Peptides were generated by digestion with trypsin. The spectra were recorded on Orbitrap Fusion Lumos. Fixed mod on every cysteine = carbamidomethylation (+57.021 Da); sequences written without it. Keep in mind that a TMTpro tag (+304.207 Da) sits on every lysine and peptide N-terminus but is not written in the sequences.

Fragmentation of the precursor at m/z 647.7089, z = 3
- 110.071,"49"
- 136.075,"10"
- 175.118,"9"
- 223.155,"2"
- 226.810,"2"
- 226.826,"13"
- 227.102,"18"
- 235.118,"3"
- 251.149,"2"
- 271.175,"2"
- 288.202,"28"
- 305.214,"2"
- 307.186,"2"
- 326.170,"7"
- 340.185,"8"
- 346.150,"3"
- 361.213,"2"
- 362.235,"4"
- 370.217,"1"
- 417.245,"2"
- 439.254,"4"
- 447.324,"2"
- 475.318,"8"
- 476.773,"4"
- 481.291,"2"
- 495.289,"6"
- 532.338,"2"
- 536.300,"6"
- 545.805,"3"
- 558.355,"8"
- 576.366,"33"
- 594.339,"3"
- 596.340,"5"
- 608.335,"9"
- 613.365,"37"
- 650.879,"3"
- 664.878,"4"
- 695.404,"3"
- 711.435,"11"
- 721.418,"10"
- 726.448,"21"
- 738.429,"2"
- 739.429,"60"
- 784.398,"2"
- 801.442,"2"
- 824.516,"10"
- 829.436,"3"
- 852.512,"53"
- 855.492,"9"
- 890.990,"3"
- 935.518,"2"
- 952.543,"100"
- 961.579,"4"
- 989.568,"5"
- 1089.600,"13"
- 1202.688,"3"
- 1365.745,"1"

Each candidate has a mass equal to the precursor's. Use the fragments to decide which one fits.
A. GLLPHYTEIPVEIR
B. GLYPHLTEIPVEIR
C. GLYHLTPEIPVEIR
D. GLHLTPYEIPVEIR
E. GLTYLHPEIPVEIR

Answer: E, GLTYLHPEIPVEIR. b and y ions matched in the spectrum: 11 for A, 11 for B, 15 for C, 11 for D and 21 for E.

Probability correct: 0.99
Assignments:
175.118,y1
288.202,y2
417.245,y3
613.365,y5
307.186,y5^2
726.448,y6
855.492,y7
952.543,y8
476.773,y8^2
1089.600,y9
1202.688,y10
1365.745,y11
362.235,b1
475.318,b2
576.366,b3
739.429,b4
852.512,b5
989.568,b6
495.289,b6^2
608.335,b8^2
664.878,b9^2
271.175,y2-NH3
596.340,y5-NH3
935.518,y8-NH3
536.300,y9-H2O^2
558.355,b3-H2O
721.418,b4-H2O
447.324,a2
711.435,a4
824.516,a5
961.579,a6
223.155,int(LH-CO)
227.102,int(PE)
235.118,int(HP)
251.149,int(LH)
326.170,int(PVE)
340.185,int(PEI)
439.254,int(EIPV)
110.071,imm(H)
136.075,imm(Y)
305.214,intact tag